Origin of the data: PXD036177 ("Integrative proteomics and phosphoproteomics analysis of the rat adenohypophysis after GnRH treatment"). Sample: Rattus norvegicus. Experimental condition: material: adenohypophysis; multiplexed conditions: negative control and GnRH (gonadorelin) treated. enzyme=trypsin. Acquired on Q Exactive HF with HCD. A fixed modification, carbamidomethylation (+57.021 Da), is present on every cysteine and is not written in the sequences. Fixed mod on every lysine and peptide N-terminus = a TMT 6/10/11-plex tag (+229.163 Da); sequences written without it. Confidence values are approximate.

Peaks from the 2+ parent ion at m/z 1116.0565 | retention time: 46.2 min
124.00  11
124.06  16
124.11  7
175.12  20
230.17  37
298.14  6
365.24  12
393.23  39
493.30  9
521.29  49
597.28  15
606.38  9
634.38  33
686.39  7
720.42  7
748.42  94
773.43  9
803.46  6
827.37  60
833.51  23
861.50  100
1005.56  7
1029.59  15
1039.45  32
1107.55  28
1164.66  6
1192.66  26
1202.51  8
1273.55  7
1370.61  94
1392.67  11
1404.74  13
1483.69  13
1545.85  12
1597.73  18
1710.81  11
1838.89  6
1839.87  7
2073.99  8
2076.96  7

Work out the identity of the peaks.
y1 at 175.12 | tag ion at 230.17 | a1 at 365.24 | b1 at 393.23 | a2 at 493.30 | b2 at 521.29 | y4 at 597.28 | a3 at 606.38 | b3 at 634.38 | a4 at 720.42 | b4 at 748.42 | y6 at 827.37 | a5 at 833.51 | b5 at 861.50 | b7 at 1029.59 | y8 at 1039.45 | prec-NH3++ at 1107.55 | a8 at 1164.66 | b8 at 1192.66 | y9 at 1202.51 | y10 at 1273.55 | y11 at 1370.61 | b10 at 1404.74 | y12 at 1483.69 | y13 at 1597.73 | y14 at 1710.81

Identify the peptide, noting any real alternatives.
YQLNLPAYPDTECVYR
Confidence in the match: 99%
Next best: nothing close